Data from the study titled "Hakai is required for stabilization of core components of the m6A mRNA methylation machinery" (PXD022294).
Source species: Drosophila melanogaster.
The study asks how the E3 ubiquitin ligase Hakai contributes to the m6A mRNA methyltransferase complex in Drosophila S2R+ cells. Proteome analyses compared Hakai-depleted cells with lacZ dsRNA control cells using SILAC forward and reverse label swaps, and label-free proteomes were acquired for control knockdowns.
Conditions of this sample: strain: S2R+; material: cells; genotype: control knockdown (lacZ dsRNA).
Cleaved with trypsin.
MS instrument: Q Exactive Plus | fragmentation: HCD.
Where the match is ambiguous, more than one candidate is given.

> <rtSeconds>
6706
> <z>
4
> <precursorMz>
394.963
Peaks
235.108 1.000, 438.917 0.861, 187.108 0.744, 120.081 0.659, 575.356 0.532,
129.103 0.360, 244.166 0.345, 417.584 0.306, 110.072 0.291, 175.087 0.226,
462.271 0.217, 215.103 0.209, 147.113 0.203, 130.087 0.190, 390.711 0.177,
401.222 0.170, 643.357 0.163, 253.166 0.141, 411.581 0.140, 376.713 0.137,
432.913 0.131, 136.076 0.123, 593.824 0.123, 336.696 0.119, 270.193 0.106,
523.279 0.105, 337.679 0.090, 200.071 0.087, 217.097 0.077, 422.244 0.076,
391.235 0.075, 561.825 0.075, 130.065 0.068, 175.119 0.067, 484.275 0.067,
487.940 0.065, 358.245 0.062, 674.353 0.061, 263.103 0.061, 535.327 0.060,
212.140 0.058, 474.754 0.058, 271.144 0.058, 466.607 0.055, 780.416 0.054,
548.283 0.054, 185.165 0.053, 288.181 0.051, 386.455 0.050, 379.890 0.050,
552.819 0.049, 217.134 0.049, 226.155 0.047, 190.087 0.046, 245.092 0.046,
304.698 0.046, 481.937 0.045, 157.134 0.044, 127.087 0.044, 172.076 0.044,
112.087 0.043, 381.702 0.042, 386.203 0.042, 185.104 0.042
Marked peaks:
m/z 147.113: y1
m/z 422.244: y3
m/z 535.327: y4
m/z 336.696: y5(2+)
m/z 401.222: y6(2+)
m/z 474.754: y7(2+)
m/z 523.279: y8(2+)
m/z 438.917: y10(3+)
m/z 487.940: y11(3+)
m/z 263.103: b2
m/z 129.103: y1-H2O
m/z 130.087: y1-NH3
m/z 358.245: y3-CH4SO
m/z 304.698: y5-CH4SO(2+)
m/z 245.092: b2-H2O
m/z 235.108: a2
m/z 270.193: int. LR
m/z 110.072: immonium H
m/z 112.087: immonium R-NH3
m/z 120.081: immonium F
Interpretation: DFLRPFEHIM(ox)KK (almost certain)
Modifications: oxidation on M10
Elemental formula: C73H113N19O18S
Calculated mass: 1575.8232 Da
Explained intensity: 46%
Cleavages seen: 9 of 11
Protein's organism: Drosophila melanogaster
Neutral mass: 1575.823 Da
Order not fixed by the main ion series: L3-R4, M10-K11